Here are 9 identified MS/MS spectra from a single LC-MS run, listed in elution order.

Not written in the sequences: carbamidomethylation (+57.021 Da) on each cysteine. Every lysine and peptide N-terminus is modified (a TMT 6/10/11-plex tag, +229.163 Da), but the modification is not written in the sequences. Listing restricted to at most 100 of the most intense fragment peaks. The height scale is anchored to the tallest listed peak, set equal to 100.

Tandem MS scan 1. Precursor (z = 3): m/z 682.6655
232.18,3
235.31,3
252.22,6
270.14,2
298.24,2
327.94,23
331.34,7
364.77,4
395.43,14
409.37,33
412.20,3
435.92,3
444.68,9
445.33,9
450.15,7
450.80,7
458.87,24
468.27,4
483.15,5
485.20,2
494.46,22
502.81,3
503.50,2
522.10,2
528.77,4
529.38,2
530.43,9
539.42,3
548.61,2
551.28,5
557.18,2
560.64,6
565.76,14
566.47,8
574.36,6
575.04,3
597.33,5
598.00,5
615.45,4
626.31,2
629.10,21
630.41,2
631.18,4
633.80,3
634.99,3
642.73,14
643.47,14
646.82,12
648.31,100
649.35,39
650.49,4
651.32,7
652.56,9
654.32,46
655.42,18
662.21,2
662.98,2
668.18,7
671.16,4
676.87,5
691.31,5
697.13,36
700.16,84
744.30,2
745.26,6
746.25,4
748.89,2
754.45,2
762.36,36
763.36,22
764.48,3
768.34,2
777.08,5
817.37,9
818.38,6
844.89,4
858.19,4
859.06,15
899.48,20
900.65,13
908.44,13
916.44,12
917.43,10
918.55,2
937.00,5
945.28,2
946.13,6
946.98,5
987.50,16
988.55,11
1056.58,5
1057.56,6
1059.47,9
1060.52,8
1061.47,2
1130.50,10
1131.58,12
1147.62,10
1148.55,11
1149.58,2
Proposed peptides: {"THADYVACHNPGYVGR": "confident"}
Formula: C86[13C]4H133N26[15N]O26S
Mass error: +0.3 ppm
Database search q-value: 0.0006
Residues the ladder does not order: T1-H2, G12-V14, G15-R16
Peak identities: y_6 (648.31), b_10^2 (700.16), b_4 (654.32), y_6 13C (649.35), y_7 (762.36), y_12^2 (697.13), b_5^2 (409.37), b_6^2 (458.87), b_4^2 (327.94), b_7^2 (494.46), y_7 13C (763.36), y_8 (899.48), b_4 13C (655.42), b_7 (987.50), b_9^2 (642.73), y_10^2 (565.76), y_8 13C (900.65), b_6 (916.44), b_7 13C (988.55), y_10 (1130.50), b_8 (1147.62), y_9 (1059.47), y_9^2 (530.43), b_5 (817.37), y_9 13C (1060.52), b_8^2 (574.36), b_5 13C (818.38), y_5 (551.28), b_2 (468.27), y_11^2 (615.45), b_3 (539.42), y_2 (232.18), y_13^2 (754.45)

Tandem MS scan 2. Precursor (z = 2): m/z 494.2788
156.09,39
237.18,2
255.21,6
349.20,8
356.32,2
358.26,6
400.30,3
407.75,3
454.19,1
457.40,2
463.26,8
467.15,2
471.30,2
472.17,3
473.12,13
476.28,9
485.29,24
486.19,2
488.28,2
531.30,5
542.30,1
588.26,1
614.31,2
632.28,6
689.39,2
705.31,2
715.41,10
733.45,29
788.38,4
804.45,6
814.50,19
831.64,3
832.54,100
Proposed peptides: {"GLMTTVH": "confident"}
Formula: C40[13C]4H75N10[15N]O12S
Mass error: +0.9 ppm
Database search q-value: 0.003
Residues the ladder does not order: G1-L2
Peak identities: b_6 (832.54), y_1 (156.09), b_5 (733.45), parent-H2O^2 (485.29), b_6-H2O (814.50), b_5-H2O (715.41), y_2 (255.21), a_6 (804.45), b_4 (632.28), b_3 (531.30), b_2 (400.30), y_3 (356.32), b_4-H2O (614.31), y_2-H2O (237.18)

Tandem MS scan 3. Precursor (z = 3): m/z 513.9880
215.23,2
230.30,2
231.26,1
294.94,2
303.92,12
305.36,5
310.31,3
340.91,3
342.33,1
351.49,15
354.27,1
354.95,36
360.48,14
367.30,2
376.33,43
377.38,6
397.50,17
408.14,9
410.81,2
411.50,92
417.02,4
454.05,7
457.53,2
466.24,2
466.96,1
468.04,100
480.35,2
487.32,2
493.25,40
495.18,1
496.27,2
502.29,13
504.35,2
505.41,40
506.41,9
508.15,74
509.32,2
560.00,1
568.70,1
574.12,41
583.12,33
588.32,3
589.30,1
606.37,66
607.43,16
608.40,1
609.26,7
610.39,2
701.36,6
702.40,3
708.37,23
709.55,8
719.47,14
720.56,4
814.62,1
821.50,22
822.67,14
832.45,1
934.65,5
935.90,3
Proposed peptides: {"HIEVILTEK": "confident"}
Formula: C65[13C]8H124N14[15N]2O19
Mass error: -1.0 ppm
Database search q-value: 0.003
Residues the ladder does not order: I2-E3
Peak identities: b_6^2 (468.04), b_5^2 (411.50), parent-H2O^3 (508.15), y_3 (606.37), y_1 (376.33), b_8-H2O^2 (574.12), y_2 (505.41), b_4^2 (354.95), b_8^2 (583.12), b_4 (708.37), b_5 (821.50), y_3 13C (607.43), y_4-H2O^2 (351.49), y_4 (719.47), y_4^2 (360.48), b_5 13C (822.67), y_3^2 (303.92), y_2 13C (506.41), y_5-H2O^2 or y_5-NH3^2 (408.14), b_4 13C (709.55), b_3 (609.26), y_1 13C (377.38), b_6 (934.65), b_3^2 (305.36), y_4 13C (720.56), y_5^2 (417.02), y_3-H2O (588.32), b_3 13C (610.39), b_1 (367.30), y_3-H2O 13C (589.30)

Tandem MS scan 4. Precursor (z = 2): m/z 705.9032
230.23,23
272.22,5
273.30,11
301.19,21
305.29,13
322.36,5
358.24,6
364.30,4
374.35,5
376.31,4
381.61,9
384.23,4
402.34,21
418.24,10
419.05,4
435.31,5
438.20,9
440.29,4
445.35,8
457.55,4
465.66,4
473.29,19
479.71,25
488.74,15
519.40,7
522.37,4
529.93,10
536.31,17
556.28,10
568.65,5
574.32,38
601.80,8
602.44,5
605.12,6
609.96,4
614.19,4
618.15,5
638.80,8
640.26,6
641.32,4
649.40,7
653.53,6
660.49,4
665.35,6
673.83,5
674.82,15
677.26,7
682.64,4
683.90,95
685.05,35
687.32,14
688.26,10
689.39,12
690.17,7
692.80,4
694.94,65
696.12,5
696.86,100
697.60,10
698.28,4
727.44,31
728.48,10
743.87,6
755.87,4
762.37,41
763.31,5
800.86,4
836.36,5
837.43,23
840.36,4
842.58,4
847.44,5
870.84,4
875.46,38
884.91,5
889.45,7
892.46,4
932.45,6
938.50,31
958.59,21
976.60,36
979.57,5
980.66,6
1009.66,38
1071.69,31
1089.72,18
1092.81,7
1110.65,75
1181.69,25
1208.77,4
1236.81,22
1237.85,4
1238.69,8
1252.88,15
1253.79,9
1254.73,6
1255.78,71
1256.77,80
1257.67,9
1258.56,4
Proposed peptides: {"ATATMGLTLFR": "confident"}
Formula: C60[13C]4H108N15[15N]O17S
Mass error: +1.1 ppm
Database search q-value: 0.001
Residues the ladder does not order: M5-G6
Peak identities: parent-H2O^2 (696.86), y_10 (1110.65), b_6 (762.37), b_4 (574.32), y_9 (1009.66), b_7 (875.46), b_8 (976.60), y_8 (938.50), b_9-H2O (1071.69), y_7 (837.43), b_10 (1236.81), b_2 (402.34), b_8-H2O (958.59), b_1 (301.19), b_3 (473.29), b_9 (1089.72), y_4 (536.31), b_5-H2O (687.32), y_6-NH3 (689.39), a_1 (273.30), y_3-NH3 (418.24), b_4-H2O or y_10^2 (556.28), a_3 (445.35), y_5 (649.40), y_3 (435.31), b_6 13C (763.31), a_2 (374.35), b_10 13C (1237.85), b_2-H2O (384.23), y_3-NH3 13C (419.05)

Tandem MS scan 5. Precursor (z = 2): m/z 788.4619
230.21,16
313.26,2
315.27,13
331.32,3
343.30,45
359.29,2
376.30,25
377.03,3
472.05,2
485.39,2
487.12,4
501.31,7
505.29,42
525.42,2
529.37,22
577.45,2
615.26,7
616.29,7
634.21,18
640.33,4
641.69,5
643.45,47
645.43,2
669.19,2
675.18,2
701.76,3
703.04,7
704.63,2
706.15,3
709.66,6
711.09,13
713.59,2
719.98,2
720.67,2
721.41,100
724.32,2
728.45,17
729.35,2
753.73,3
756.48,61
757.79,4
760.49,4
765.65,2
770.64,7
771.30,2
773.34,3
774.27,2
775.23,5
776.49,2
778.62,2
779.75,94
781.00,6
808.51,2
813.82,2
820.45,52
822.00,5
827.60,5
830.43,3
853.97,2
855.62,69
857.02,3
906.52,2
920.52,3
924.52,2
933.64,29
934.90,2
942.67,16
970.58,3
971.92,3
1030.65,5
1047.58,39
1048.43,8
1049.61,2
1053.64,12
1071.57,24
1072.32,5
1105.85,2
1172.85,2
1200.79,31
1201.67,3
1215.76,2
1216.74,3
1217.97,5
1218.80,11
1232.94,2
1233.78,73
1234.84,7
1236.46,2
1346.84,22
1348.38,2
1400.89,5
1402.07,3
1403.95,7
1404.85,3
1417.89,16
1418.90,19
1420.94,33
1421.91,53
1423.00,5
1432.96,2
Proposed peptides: {"LWNLVSEQ[Deamidated]K": "confident"}
Formula: C67[13C]8H120N14[15N]2O20
Mass error: +1.2 ppm
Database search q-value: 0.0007
Residues the ladder does not order: none
Peak identities: y_4 (721.41), parent-H2O^2 (779.75), y_8 (1233.78), b_5 (855.62), b_4 (756.48), y_5 (820.45), b_3 (643.45), b_1 (343.30), y_2 (505.29), y_7 (1047.58), b_8 (1200.79), y_6 (933.64), y_1 (376.30), b_7 (1071.57), b_2 (529.37), y_3 (634.21), a_4 (728.45), b_6 (942.67), a_1 (315.27), b_7-H2O (1053.64), y_7 13C (1048.43), y_8 13C (1234.84), y_3-H2O (616.29), a_2 (501.31), y_7-NH3 (1030.65), a_5 (827.60), y_8-NH3 (1216.74), b_8 13C (1201.67), y_1-NH3 (359.29)

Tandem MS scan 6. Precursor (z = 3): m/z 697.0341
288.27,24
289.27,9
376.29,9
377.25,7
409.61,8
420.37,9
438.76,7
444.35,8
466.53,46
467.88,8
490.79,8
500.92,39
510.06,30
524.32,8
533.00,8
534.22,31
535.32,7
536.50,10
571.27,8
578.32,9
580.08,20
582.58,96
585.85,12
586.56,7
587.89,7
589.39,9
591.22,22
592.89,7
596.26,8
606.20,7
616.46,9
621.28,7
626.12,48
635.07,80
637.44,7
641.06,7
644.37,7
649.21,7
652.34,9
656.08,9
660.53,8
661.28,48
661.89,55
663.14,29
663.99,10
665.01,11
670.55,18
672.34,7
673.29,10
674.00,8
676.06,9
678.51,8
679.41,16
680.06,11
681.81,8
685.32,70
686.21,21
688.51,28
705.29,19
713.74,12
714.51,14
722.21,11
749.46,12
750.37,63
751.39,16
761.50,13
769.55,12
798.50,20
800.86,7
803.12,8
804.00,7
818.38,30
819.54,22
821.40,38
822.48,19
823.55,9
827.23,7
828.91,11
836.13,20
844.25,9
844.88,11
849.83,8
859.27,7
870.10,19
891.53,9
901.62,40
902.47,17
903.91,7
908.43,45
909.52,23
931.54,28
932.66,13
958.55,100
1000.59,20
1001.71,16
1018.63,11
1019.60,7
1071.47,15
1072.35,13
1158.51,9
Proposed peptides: {"TLFIGGLSYSASEDMIR": "confident"}
Formula: C90[13C]4H150N21[15N]O29S
Mass error: +1.9 ppm
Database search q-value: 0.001
Residues the ladder does not order: T1-L2, F3-G5, S12-E13, I16-R17
Peak identities: b_9-H2O^2 (582.58), b_10^2 (635.07), y_6 (750.37), b_11-H2O^2 (661.28), b_10-H2O^2 (626.12), y_8 (908.43), b_15^2 (901.62), b_8-H2O^2 (500.92), y_7 (821.40), y_4 (534.22), b_8^2 (510.06), b_6 (818.38), b_7 (931.54), y_2 (288.27), y_8 13C (909.52), b_3 or b_9^2 (591.22), y_10^2 (580.08), b_14^2 (836.13), y_7 13C (822.48), b_11^2 (670.55), y_6 13C (751.39), y_9 (1071.47), b_5 (761.50), b_7 13C (932.66), b_8 (1018.63), y_12^2 (665.01), y_9^2 (536.50), y_10 (1158.51), b_2 (444.35), y_4 13C (535.32), b_8 13C (1019.60)

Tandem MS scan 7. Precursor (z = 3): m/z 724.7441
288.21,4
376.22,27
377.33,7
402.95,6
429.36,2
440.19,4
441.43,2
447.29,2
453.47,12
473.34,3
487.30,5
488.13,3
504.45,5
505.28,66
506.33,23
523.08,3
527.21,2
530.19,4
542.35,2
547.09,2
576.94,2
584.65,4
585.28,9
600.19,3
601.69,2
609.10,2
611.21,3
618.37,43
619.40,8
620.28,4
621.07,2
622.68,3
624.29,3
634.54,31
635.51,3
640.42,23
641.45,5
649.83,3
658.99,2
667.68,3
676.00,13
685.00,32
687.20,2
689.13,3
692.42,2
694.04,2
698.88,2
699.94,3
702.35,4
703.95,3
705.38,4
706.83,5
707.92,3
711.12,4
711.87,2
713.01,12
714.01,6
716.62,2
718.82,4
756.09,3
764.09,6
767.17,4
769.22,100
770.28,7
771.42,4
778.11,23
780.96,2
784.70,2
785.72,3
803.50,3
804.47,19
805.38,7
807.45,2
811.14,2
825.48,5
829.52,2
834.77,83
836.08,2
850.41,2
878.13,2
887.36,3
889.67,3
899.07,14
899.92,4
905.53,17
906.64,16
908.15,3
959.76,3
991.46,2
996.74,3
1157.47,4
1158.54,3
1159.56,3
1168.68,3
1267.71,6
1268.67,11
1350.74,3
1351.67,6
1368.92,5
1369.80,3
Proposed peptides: {"PLSLPMQDGVTWLEK": "confident"}
Formula: C94[13C]8H164N20[15N]2O27S
Mass error: +1.8 ppm
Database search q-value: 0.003
Residues the ladder does not order: P1-L2, S3-L4, P5-G9
Peak identities: b_12-H2O^2 (769.22), b_13^2 (834.77), y_2 (505.28), y_3 (618.37), b_11^2 (685.00), b_10^2 (634.54), y_1 (376.22), b_12^2 (778.11), y_2 13C (506.33), b_4 (640.42), y_4 (804.47), y_5 (905.53), b_14^2 (899.07), b_11-H2O^2 (676.00), y_5^2 (453.47), b_9^2 (585.28), y_3 13C (619.40), y_4 13C (805.38), y_1 13C (377.33), b_10 (1267.71), b_4 13C (641.45), y_2-H2O (487.30), b_2 (440.19), b_9 (1168.68), b_11-H2O (1350.74)

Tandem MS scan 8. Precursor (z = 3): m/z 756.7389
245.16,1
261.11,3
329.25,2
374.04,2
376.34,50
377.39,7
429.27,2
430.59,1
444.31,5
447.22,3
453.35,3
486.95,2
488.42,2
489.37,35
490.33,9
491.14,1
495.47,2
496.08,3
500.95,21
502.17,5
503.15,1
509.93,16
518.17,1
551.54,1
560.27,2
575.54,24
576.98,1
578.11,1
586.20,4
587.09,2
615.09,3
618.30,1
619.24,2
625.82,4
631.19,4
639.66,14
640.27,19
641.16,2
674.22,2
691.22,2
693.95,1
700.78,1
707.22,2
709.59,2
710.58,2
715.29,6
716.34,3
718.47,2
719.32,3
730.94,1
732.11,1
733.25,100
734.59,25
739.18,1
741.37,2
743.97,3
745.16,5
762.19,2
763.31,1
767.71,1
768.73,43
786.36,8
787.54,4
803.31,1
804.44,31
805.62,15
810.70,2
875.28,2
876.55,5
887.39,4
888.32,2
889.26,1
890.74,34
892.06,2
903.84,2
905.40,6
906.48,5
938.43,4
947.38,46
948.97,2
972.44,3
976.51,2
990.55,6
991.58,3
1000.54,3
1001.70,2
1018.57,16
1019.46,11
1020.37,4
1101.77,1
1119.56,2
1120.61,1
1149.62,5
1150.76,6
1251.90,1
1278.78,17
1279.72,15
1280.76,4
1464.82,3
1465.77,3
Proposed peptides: {"VEGAFATIMEWAN[Deamidated]EIK": "fairly confident"}
Formula: C98[13C]8H164N20[15N]2O30S
Mass error: +1.6 ppm
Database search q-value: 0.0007
Residues the ladder does not order: V1-A4, F5-T7, W11-E14
Peak identities: y_1 (376.34), b_15^2 (947.38), y_11^2 or b_12^2 (768.73), y_2 (489.37), b_14^2 (890.74), y_5 or b_6 (804.44), b_9^2 (575.54), b_8-H2O^2 (500.95), b_10^2 (640.27), b_10 (1278.78), b_8 (1018.57), b_8^2 (509.93), b_10 13C (1279.72), b_8 13C (1019.46), y_2 13C (490.33), b_6-H2O or y_5-H2O (786.36), y_1 13C (377.39), y_6 (990.55), b_7 (905.40), b_9 (1149.62), b_7-H2O (887.39), b_4 (586.20), y_8^2 (625.82), y_6 13C (991.58), y_6-H2O (972.44), b_8-H2O (1000.54), b_7-H2O 13C (888.32), b_8-H2O 13C (1001.70), y_7^2 (560.27), b_4 13C (587.09)

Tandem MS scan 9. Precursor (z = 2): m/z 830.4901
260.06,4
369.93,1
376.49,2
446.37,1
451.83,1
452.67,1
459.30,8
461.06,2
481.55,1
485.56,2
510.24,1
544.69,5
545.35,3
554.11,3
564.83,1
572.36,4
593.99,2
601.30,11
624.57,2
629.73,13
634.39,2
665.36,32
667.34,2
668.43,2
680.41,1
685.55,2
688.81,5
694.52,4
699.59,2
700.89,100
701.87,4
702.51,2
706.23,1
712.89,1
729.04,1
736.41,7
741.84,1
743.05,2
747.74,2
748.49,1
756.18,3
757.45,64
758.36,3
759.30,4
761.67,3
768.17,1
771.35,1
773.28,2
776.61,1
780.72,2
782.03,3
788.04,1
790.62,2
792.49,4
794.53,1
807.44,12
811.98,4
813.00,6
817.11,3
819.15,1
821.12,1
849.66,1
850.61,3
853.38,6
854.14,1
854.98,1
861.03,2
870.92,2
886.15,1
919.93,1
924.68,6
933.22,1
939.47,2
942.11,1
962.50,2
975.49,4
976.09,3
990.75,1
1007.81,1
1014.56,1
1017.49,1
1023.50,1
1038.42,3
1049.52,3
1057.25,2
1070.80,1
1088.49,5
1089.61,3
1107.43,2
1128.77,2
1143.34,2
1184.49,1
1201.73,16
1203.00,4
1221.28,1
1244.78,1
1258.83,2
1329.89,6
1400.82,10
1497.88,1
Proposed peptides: {"LMYVAPALIGAALQ": "confident"}
Formula: C75[13C]4H131N16[15N]O19S
Mass error: +1.4 ppm
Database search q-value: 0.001
Residues the ladder does not order: L1-V4, P6-A7, L13-Q14
Peak identities: b_9 (1201.73), b_5 (807.44), b_12 (1400.82), y_5 (459.30), b_4 (736.41), y_9 (853.38), y_10 (924.68), b_11 (1329.89), b_8 (1088.49), y_2 (260.06), b_7 (975.49), y_6 (572.36), b_8 13C (1089.61), y_7-NH3 (668.43), b_10 (1258.83)

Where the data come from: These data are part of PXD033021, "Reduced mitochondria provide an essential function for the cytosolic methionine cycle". Sample origin: Paratrimastix pyriformis. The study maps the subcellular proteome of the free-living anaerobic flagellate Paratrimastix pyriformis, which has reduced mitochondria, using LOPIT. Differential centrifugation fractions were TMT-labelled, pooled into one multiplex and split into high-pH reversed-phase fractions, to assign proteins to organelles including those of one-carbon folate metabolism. Sample details: material: cells; tmt channels: differential centrifugation subcellular fractions (LOPIT). Protease used: trypsin. Tandem mass spectra were obtained on Orbitrap Fusion by means of CID fragmentation. The fragment scans are low resolution (about ±0.5 m/z).